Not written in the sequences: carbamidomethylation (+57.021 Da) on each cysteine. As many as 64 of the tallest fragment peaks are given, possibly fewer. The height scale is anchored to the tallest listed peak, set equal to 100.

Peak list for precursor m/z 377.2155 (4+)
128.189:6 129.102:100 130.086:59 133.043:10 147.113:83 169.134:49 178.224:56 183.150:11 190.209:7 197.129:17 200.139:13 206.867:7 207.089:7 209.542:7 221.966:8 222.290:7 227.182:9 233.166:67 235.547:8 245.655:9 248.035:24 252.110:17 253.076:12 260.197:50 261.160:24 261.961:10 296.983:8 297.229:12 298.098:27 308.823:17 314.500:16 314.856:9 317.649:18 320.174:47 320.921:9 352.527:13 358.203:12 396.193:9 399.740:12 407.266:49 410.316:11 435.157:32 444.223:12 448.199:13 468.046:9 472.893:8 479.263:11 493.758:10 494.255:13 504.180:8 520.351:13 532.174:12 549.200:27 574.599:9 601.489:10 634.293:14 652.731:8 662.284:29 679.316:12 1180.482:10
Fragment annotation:
- 147.113: y1 +K
- 260.197: y2 +I
- 407.266: y3 +F
- 520.351: y4 +I
- 298.098: b2 +CH
- 435.157: b3 +H
- 549.200: b4 +N
- 662.284: b5 +I
- 444.223: b7++ +KP
- 493.758: b8++ +V
- 129.102: y1-H2O
- 130.086: y1-NH3
- 532.174: b4-NH3
- 133.043: a1
- 634.293: a5
Putative peptide: CHHNIKPVIFIK 0.99
Modifications: only the fixed ones
Elemental formula: C70H112N20O15S
Monoisotopic mass: 1504.8337 Da
Error: -0.5 ppm
Explained intensity: 44%
Backbone bonds with an ion: 9 of 11
Protein match: DNA polymerase (PBANKA_0613200, A0A509AH41)
Protein positions: 1434-1445
Observed mass: 1504.833 Da
Order taken from the database: C1-H2, K6-P7

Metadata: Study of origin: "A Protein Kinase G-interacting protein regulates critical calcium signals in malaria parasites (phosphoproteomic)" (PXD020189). Organism: Plasmodium berghei ANKA. Proteolysis: trypsin. Instrument of acquisition: Orbitrap Fusion Lumos.